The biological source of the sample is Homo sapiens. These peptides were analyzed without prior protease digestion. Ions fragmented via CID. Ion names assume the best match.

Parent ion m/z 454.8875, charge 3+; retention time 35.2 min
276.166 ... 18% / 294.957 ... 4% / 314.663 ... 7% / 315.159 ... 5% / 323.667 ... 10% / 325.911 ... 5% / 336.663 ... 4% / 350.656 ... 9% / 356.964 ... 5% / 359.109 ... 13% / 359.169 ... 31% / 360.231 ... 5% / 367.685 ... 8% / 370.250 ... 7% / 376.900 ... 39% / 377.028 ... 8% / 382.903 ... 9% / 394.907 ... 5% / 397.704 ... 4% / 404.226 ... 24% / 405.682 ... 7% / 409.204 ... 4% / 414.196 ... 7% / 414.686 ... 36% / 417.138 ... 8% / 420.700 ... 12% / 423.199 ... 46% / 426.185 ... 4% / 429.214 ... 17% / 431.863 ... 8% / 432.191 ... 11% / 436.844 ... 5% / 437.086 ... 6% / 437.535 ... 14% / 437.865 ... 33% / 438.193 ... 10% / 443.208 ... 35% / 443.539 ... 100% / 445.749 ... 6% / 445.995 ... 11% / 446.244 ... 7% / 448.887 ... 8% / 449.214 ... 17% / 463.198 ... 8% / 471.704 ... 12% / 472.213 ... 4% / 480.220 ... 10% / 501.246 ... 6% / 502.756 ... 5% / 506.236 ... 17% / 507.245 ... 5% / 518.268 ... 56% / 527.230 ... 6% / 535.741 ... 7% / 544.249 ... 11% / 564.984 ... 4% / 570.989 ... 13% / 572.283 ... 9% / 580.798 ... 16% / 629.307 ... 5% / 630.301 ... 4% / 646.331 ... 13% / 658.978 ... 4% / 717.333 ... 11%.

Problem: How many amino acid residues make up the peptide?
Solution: Number of residues: 11.

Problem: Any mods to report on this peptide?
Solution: No reportable modification.

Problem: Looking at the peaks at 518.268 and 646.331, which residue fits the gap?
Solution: The residue mass of glutamine (Q) is 128.059, which matches the gap of 128.063.

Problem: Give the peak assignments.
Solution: 276.17: y2, 404.23: y3, 518.27: y4, 646.33: y5, 323.67: y5²⁺, 429.21: y7²⁺, 502.76: y8²⁺, 580.80: y9²⁺, 359.17: b3, 506.24: b4, 717.33: b6, 423.20: b7²⁺, 480.22: b8²⁺, 544.25: b9²⁺, 501.25: y4-NH3, 629.31: y5-NH3, 314.66: y5-H2O²⁺, 315.16: y5-NH3²⁺, 420.70: y7-NH3²⁺, 572.28: y9-NH3²⁺, 350.66: b6-NH3²⁺, 414.20: b7-H2O²⁺, 414.69: b7-NH3²⁺, 471.70: b8-NH3²⁺, 535.74: b9-NH3²⁺, 448.89: precursor-H2O³⁺, 449.21: precursor-NH3³⁺, 472.21: QNQT internal

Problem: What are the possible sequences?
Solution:
* DSRFPNQNQTR (near certain)

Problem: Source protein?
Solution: Cytochrome c oxidase subunit 6B1 (COX6B1, P14854), residues 18 to 28.